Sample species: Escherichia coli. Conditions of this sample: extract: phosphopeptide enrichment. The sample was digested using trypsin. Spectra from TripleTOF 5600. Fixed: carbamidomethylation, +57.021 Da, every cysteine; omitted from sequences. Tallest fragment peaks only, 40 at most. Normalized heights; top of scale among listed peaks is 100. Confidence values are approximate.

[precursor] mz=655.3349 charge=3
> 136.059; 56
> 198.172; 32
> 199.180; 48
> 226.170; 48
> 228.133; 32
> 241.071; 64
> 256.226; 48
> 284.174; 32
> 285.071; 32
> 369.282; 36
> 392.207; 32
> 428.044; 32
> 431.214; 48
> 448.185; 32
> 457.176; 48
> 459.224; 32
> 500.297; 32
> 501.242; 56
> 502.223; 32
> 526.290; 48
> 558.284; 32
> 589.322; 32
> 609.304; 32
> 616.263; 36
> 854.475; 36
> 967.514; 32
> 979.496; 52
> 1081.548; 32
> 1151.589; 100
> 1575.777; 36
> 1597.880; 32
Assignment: FLQVCVNEINSRTPMR
Probability: 60%
Alternatives: none found
Observed mass: 1962.983 Da
Identified fragments:
mz,ion
431.214,y7^2+
609.304,y10^2+
1575.777,y13